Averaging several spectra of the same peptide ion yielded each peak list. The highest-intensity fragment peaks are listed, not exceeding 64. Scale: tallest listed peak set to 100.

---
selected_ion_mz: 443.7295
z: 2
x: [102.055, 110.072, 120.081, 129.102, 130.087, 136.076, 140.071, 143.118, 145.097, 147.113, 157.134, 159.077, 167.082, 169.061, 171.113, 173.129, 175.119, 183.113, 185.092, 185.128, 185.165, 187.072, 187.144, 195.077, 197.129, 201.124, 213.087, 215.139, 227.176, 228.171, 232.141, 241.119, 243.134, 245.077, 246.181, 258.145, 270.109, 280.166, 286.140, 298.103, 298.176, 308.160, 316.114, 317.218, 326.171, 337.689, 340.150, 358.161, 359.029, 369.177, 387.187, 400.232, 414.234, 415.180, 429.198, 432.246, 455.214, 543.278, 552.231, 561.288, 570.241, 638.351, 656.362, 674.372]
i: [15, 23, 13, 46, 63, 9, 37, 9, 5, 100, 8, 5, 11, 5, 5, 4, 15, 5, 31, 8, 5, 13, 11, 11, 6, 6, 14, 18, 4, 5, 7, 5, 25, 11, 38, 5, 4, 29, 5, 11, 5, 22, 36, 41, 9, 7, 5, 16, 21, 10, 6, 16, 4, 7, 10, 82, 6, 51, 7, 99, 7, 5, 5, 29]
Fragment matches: [(147.113, "y1"), (246.181, "y2"), (317.218, "y3"), (432.246, "y4"), (561.288, "y5"), (674.372, "y6"), (337.689, "y6++"), (213.087, "b2"), (326.171, "b3"), (455.214, "b4"), (570.241, "b5"), (129.102, "y1-H2O"), (130.087, "y1-NH3"), (228.171, "y2-H2O"), (414.234, "y4-H2O"), (543.278, "y5-H2O"), (656.362, "y6-H2O"), (195.077, "b2-H2O"), (308.160, "b3-H2O"), (552.231, "b5-H2O"), (185.092, "a2"), (298.176, "a3"), (143.118, "internal-AV-CO"), (159.077, "internal-DA-CO"), (171.113, "internal-AV"), (187.072, "internal-DA"), (187.144, "internal-TL-CO"), (197.129, "internal-TL-H2O"), (215.139, "internal-TL"), (243.134, "internal-LE"), (245.077, "internal-ED"), (286.140, "internal-DAV"), (298.103, "internal-EDA-H2O"), (316.114, "internal-EDA"), (340.150, "internal-LED-H2O"), (358.161, "internal-LED"), (415.180, "internal-EDAV"), (429.198, "internal-LEDA"), (102.055, "imm E")]
Best match: E(pyro)TLEDAVK [0.99]
Formula: C38H63N9O15 | Calculated mass: 885.4444 Da | Share of listed intensity explained: 77% | Backbone bonds with an ion: 6 of 7 | Protein match: Autonomous glycyl radical cofactor (grcA, P68066) | Protein positions: 81-88 | Species: Escherichia coli

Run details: The sample is from Escherichia coli. Peptide fragmentation: HCD.